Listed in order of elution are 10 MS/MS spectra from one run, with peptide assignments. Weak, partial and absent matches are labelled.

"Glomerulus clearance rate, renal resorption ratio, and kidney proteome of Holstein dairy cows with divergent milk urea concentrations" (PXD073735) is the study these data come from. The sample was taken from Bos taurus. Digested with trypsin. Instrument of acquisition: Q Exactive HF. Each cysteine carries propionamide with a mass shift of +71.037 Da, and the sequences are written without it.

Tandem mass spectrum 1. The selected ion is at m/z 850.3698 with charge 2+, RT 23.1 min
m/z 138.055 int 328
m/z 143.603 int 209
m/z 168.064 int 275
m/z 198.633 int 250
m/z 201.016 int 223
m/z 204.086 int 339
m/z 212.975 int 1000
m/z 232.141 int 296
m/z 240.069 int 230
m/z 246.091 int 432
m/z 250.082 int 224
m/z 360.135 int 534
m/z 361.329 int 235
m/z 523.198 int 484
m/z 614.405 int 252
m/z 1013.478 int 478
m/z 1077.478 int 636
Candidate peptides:
1. CANYVNGNM(ox)ENAVGR at M+1 (0.90)
Assignments:
232.141  y2
1077.478  y10
246.091  b2
360.135  b3
523.198  b4
1013.478  y10-CH4SO

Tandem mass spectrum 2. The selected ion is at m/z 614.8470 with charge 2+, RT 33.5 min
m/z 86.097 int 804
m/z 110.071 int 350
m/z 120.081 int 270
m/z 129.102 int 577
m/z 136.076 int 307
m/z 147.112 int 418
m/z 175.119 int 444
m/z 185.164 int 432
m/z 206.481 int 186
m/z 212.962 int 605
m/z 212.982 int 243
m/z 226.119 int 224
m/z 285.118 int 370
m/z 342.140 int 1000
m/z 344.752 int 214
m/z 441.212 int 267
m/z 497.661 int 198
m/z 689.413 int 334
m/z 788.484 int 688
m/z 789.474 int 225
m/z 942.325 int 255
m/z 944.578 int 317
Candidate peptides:
1. (fo)-AANGVVLATEKK (0.40)
Assignments:
147.112  y1
689.413  y6
788.484  y7
944.578  y9
285.118  b3
342.140  b4
441.212  b5
129.102  y1-H2O
86.097  imm. L/I

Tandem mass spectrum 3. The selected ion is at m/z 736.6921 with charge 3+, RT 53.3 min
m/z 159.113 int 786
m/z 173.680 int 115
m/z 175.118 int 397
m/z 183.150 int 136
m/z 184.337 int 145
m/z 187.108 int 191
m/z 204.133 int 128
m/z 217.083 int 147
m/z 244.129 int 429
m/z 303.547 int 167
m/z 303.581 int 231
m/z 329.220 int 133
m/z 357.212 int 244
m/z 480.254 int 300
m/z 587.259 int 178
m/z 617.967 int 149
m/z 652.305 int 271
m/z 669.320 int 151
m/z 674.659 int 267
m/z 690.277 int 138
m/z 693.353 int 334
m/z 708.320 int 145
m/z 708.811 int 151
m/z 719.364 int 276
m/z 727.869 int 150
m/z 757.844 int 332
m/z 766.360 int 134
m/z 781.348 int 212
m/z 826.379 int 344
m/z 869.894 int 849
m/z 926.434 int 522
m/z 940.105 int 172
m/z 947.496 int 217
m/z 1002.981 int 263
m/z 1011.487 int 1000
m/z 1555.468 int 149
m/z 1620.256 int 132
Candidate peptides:
1. SVGLISHVLEQNQEGDAAYR, carrying a sodium ion in place of a proton (+21.982 Da) at an undetermined site (0.90)
Assignments:
175.118  y1
480.254  y4
652.305  y6
781.348  y7
708.320  y12^2+
757.844  y13^2+
826.379  y14^2+
869.894  y15^2+
926.434  y16^2+
1011.487  y18^2+
674.659  y18^3+
187.108  b2
244.129  b3
357.212  b4
1002.981  y18-NH3^2+
159.113  a2
329.220  a4

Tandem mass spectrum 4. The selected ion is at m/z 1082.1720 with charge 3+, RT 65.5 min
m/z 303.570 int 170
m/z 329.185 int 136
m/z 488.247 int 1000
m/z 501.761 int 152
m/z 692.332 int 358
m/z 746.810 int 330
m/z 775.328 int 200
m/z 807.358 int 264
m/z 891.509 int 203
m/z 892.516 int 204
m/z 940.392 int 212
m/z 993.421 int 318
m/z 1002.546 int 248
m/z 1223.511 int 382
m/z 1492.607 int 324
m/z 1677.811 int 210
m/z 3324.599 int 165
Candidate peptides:
1. SQLQALHIGLDSSSIGSGPGDTEADDGFPESR at M+1 (0.90)
Assignments:
488.247  y4
692.332  y6
807.358  y7
993.421  y9
1223.511  y11
1492.607  y14
746.810  y14^2+
775.328  y15^2+
329.185  b3
891.509  b8
892.516  b8 13C

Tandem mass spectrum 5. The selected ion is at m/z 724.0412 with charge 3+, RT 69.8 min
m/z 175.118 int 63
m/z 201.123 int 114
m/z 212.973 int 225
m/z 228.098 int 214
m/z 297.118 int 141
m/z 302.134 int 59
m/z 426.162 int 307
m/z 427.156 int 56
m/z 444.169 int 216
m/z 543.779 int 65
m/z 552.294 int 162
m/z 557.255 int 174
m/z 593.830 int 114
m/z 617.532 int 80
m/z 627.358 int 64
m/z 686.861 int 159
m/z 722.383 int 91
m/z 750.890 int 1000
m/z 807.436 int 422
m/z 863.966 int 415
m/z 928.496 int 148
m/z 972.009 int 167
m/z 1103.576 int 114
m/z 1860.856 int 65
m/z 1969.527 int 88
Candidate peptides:
1. (fo)-AQSELLGAADEATRAEIQIR (0.40)
Assignments:
175.118  y1
593.830  y10^2+
686.861  y12^2+
722.383  y13^2+
750.890  y14^2+
807.436  y15^2+
863.966  y16^2+
928.496  y17^2+
972.009  y18^2+
228.098  b2
444.169  b4
557.255  b5
297.118  b3-H2O
426.162  b4-H2O
302.134  internal EAT

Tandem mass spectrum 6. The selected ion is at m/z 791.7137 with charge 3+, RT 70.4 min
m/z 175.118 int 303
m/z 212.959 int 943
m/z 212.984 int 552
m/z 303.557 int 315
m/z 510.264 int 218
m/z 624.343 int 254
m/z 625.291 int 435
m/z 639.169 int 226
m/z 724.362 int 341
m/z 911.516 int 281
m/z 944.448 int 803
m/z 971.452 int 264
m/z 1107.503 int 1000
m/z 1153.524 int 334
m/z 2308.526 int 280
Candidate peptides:
1. QPFAIGGSGSSYIYGYVDATYR at M+1 (0.90)
Assignments:
175.118  y1
510.264  y4
625.291  y5
724.362  y6
944.448  y8
1107.503  y9
971.452  b11-H2O

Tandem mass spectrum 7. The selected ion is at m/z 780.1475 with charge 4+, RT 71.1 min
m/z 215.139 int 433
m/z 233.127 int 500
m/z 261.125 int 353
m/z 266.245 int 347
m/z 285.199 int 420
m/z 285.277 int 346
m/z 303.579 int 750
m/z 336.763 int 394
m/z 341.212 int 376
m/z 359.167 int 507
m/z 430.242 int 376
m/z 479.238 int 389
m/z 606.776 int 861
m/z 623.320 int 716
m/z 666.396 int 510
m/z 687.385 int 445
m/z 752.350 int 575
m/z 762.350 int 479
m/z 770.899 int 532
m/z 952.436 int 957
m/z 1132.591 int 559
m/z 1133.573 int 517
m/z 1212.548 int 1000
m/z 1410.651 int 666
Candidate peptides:
1. FQGKPFNLTVIQVYAPTPYAEEGEVYR at M+1 (0.55)
Assignments:
623.320  y5
752.350  y6
952.436  y8
1212.548  y10
606.776  y10^2+
1410.651  y12
687.385  b12^2+
215.139  internal LT
233.127  internal PY-CO
261.125  internal PY
430.242  internal GKPF

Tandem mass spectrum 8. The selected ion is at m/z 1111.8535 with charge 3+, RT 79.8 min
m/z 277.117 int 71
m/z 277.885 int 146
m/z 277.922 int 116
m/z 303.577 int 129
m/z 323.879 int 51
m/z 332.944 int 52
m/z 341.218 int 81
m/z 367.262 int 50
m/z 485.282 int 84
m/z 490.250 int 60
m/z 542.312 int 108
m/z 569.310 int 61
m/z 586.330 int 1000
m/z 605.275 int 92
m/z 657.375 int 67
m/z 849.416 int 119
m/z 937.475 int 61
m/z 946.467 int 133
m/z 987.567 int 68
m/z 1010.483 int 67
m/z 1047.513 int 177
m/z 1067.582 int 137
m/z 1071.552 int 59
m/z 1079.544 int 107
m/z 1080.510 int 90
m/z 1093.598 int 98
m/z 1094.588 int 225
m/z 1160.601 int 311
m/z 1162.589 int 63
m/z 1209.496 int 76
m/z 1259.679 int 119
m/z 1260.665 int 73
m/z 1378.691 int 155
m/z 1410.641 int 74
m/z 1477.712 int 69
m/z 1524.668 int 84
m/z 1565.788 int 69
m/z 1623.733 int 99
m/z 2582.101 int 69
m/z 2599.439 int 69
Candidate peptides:
1. ISNDCPEHLESIDVM(ox)CQVLTDLIDDEVK at M+2 (0.90)
Assignments:
490.250  y4
605.275  y5
946.467  y8
1047.513  y9
1160.601  y10
1259.679  y11
1209.496  b10
1524.668  b13
1623.733  b14
341.218  internal QVL

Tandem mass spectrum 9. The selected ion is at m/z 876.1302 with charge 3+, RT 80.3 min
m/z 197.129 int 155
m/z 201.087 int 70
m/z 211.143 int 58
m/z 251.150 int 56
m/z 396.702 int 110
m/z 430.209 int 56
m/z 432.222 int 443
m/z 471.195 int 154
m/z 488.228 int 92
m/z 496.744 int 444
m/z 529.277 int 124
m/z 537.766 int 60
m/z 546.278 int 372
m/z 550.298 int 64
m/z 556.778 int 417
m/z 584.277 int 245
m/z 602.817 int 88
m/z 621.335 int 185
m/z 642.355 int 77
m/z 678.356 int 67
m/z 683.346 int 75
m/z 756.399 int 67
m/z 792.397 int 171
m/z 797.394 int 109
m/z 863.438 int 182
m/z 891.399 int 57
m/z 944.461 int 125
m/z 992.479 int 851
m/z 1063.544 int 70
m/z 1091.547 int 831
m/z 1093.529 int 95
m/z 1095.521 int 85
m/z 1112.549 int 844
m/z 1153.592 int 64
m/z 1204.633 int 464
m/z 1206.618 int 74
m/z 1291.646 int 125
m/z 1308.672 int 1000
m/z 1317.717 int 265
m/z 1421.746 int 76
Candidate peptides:
1. IPGKDTDVLQHLPDSRHVAVYHK at M+1 (0.40)
Assignments:
1308.672  y11
1421.746  y12
211.143  b2
1204.633  b11
602.817  b11^2+
1317.717  b12
430.209  y3-NH3
529.277  y4-NH3
1291.646  y11-NH3
756.399  b14-H2O^2+

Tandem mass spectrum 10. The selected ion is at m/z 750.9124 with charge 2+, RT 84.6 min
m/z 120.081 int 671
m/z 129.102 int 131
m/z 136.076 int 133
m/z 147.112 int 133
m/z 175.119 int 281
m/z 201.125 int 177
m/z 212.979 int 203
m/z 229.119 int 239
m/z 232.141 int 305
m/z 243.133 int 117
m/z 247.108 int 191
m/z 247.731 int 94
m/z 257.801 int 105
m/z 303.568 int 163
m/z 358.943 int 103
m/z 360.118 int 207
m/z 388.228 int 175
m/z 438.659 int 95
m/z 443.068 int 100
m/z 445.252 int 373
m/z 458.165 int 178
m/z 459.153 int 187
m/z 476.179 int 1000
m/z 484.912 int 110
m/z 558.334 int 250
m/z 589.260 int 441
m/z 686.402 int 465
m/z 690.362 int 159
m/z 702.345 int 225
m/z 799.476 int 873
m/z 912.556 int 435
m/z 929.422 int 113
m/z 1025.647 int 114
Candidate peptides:
1. (fo)-AFNDLLLQLGGVGR (0.65)
2. (fo)-AFNDILLQLGGVGR (0.15)
The sequence fits with Ile and with Leu.
Assignments (best match):
175.119  y1
232.141  y2
388.228  y4
445.252  y5
558.334  y6
686.402  y7
799.476  y8
912.556  y9
1025.647  y10
247.108  b2
476.179  b4
589.260  b5
702.345  b6
458.165  b4-H2O
459.153  b4-NH3
201.125  internal DL-CO
229.119  internal DL
120.081  imm. F